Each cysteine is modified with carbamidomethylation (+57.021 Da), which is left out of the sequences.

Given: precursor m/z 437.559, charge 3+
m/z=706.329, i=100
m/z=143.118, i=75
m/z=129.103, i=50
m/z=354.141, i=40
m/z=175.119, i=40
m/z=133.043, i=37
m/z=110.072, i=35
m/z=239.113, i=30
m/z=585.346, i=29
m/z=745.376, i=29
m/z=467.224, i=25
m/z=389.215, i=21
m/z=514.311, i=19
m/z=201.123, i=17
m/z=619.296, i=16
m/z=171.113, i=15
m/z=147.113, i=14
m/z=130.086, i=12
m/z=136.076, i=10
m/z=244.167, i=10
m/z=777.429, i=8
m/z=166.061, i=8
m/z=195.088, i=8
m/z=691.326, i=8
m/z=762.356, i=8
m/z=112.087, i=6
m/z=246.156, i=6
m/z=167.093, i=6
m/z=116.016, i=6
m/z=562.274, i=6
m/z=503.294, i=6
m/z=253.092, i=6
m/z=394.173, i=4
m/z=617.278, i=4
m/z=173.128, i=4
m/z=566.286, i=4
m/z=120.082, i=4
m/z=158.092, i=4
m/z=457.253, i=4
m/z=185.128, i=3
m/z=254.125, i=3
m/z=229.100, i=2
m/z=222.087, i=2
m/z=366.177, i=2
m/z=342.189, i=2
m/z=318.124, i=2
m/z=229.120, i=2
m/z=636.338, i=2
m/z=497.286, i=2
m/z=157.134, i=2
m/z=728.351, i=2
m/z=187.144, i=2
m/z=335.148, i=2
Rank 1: THDLVCANRPK [0.99]
Monoisotopic mass: 1309.6561 Da | Explained intensity: 45% | Backbone bonds with an ion: 8 of 10 | Neutral mass: 1309.655 Da | Order taken from the database: T1-H2, N8-R9
Fragment assignments: y(1)-H2O 129.103 | b(3) 354.141 | imm C(cam) 133.043 | imm H 110.072 | b(2) 239.113 | y(5) 585.346 | y(6) 745.376 | b(4) 467.224 | y(4) 514.311 | y(1) 147.113 | y(1)-NH3 130.086 | y(2) 244.167 | imm R-NH3 112.087 | int HDL 366.177 | int ANR 342.189 | y(4)-NH3 497.286 | y(6)-NH3 728.351

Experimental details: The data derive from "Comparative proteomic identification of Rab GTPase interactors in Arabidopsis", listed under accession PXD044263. The material is from Arabidopsis thaliana. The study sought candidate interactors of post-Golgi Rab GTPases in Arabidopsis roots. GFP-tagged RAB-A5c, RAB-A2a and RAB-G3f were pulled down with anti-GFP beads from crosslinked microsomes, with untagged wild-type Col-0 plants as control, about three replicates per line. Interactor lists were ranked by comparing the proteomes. Experimental condition: strain: Col-0; material: roots; treatment: naphthyl acetic acid; dose: 5 µM; time: 3 days after treatment (17 days growth); medium: 0.3x Murashige and Skoog, 1% sucrose, liquid; extract: anti-GFP co-immunoprecipitation of crosslinked microsomes. For digestion, trypsin was used. MS/MS acquired on Q Exactive.